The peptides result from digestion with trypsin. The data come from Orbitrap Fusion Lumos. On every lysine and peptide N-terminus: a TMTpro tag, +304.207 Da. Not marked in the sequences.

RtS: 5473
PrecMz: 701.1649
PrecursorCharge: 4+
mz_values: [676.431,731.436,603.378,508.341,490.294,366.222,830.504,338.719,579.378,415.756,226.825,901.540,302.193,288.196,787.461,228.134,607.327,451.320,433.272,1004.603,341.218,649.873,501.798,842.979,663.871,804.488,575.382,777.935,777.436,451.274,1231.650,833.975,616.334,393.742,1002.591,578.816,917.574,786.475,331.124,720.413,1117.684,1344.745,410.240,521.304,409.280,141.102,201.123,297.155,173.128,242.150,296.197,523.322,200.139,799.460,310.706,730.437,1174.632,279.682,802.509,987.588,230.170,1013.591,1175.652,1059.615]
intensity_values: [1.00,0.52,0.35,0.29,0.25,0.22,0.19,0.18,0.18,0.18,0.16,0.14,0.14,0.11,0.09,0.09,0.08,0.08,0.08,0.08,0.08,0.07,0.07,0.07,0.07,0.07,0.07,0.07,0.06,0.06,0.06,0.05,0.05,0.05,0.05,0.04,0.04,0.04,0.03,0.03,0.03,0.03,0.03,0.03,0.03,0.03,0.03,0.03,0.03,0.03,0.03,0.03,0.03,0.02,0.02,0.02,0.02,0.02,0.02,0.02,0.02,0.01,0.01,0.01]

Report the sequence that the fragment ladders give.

The precursor, m/z 701.1649 with charge state 4+, has neutral mass 2800.630 Da.

Reading from the C-terminal end, the y series starts at water plus a proton (19.018):
y1 451.320: +432.302 = K(+304.21)
y2 508.341: +57.021 = G
y3 579.378: +71.037 = A
y4 676.431: +97.053 = P
y5 804.488: +128.057 = Q
y6 917.574: +113.086 = L/I
y7 1004.603: +87.029 = S
y8 1117.684: +113.081 = L/I
Beyond the last y ion, up to the whole peptide (MH+): 1683.95 = a stretch that the mass alone does not identify

We read the b series from the N-terminus, starting from a proton (1.007):
b1 433.272: +432.265 = Q with the terminal +304.21
b2 490.294: +57.022 = G
b3 603.378: +113.084 = L/I
b4 731.436: +128.058 = Q
b5 830.504: +99.068 = V
b6 901.540: +71.036 = A
b7 1002.591: +101.051 = T
b8 1059.615: +57.024 = G
b9 1174.632: +115.017 = D
b10 1231.650: +57.018 = G
b11 1344.745: +113.095 = L/I

From b 1344.745, y 1117.684 and the neutral mass: 340.22 = a stretch that the mass alone does not identify

Together the steps give QGLQVATGDGL[gap 340.22]LSLQPAGK, with each open stretch written as its mass. L stands for leucine or isoleucine, which have the same mass.

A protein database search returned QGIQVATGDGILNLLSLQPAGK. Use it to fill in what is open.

340.22 Da is LNL, whose residues add up to 340.211.
Its calculated mass is 2800.631 Da, and the precursor gives 2800.630.

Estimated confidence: 0.99
Identified fragments: 451.320 -> y(1)+ | 508.341 -> y(2)+ | 579.378 -> y(3)+ | 676.431 -> y(4)+ | 338.719 -> y(4)++ | 804.488 -> y(5)+ | 917.574 -> y(6)+ | 1004.603 -> y(7)+ | 1117.684 -> y(8)+ | 433.272 -> b(1)+ | 490.294 -> b(2)+ | 603.378 -> b(3)+ | 731.436 -> b(4)+ | 830.504 -> b(5)+ | 901.540 -> b(6)+ | 1002.591 -> b(7)+ | 1059.615 -> b(8)+ | 1174.632 -> b(9)+ | 1231.650 -> b(10)+ | 1344.745 -> b(11)+ | 787.461 -> y(5)-NH3+ | 575.382 -> a(3)+ | 802.509 -> a(5)+ | 173.128 -> int(LS-CO) | 200.139 -> int(QV-CO) | 201.123 -> int(LS) | 228.134 -> int(QV) | 242.150 -> int(IQ) | 297.155 -> int(QPA) | 331.124 -> int(TGDG) | 341.218 -> int(IQV) | 410.240 -> int(LQPA)